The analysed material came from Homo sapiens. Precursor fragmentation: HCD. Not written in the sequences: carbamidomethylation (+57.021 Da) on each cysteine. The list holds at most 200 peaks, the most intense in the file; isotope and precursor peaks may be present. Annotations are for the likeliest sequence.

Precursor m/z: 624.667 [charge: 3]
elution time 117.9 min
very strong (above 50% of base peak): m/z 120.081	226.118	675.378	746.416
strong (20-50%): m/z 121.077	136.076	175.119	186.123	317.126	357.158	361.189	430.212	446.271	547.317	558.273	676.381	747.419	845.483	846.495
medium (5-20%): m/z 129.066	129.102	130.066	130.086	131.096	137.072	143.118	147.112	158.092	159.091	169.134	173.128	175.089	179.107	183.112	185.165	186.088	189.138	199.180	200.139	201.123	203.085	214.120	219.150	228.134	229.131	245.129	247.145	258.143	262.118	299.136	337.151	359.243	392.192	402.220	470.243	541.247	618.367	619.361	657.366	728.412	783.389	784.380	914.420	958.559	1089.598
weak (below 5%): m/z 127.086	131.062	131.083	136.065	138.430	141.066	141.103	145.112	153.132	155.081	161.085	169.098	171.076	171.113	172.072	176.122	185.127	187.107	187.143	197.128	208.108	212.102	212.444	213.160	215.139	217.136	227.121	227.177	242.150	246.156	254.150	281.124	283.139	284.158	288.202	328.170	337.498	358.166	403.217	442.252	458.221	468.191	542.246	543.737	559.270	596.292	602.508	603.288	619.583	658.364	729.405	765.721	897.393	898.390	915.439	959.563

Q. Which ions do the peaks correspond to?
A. 175.12 [y1 +R] | 246.16 [y2 +A] | 359.24 [y3 +I] | 446.27 [y4 +S] | 547.32 [y5 +T] | 618.37 [y6 +A] | 675.38 [y7 +G] | 746.42 [y8 +A] | 845.48 [y9 +V] | 958.56 [y10 +L] | 1089.60 [y11 +M] | 203.09 [b2 +MA] | 317.13 [b3 +N] | 430.21 [b4 +I] | 558.27 [b5 +Q] | 783.39 [b7 +PQ] | 914.42 [b8 +M] | 158.09 [y1-NH3] | 229.13 [y2-NH3] | 657.37 [y7-H2O] | 728.41 [y8-H2O] | 541.25 [b5-NH3] | 897.39 [b8-NH3] | 175.09 [a2] | 129.07 [int(AG)] | 143.12 [int(VA-CO)] | 171.11 [int(VA)] | 173.13 [int(SI-CO)] | 183.11 [int(SI-H2O)] | 185.13 [int(IA)] | 185.17 [int(LV-CO)] | 186.09 [int(AN)] | 200.14 [int(NI-CO)] | 201.12 [int(SI)] | 213.16 [int(LV)] | 226.12 [int(QP)] | 228.13 [int(NI)] | 242.15 [int(IQ)] | 357.16 [int(PQM)] | 470.24 [int(PQML)] | 176.12 [y1 isotope] | 227.12 [int(QP) isotope] | 542.25 [b5-NH3 isotope] | 658.36 [y7-H2O isotope] | 676.38 [y7 isotope] | 747.42 [y8 isotope] | 898.39 [b8-NH3 isotope] | 959.56 [y10 isotope]

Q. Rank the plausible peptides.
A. MANIQPQMLVAGATSIAR - 0.99

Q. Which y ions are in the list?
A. y1, y2, y3, y4, y5, y6, y7, y8, y9, y10 and y11.

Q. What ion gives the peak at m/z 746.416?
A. The peak at m/z 746.416 comes from y8, that is, the last 8 residues (AGATSIAR), charge 1+.